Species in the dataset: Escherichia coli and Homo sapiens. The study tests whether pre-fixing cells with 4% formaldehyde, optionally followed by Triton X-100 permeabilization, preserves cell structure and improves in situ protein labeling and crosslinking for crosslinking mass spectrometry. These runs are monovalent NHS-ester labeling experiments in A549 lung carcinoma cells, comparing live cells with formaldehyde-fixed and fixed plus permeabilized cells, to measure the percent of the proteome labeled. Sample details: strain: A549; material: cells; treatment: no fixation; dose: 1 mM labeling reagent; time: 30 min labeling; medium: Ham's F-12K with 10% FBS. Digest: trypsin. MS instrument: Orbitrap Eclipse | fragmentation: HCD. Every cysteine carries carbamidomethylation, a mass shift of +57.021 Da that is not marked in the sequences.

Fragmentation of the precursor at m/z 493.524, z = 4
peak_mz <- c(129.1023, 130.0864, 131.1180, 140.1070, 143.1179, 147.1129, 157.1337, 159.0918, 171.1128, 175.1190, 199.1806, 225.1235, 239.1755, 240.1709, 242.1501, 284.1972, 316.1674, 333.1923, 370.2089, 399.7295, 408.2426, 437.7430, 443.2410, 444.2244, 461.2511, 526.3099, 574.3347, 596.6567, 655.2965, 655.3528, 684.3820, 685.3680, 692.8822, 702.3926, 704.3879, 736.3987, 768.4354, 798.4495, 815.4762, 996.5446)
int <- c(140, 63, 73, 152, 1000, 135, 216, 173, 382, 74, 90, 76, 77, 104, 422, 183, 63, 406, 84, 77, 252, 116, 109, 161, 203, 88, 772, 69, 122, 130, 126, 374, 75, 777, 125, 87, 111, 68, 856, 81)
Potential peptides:
* ALK[Propionyl]MSPYKDILETHLR (confidence 0.35)
Matched peaks:
157.13: a(2)
175.12: y(1)
526.31: y(4)
655.35: y(5)
692.88: y(11)++
736.40: y(12)++
768.44: y(6)
996.54: y(8)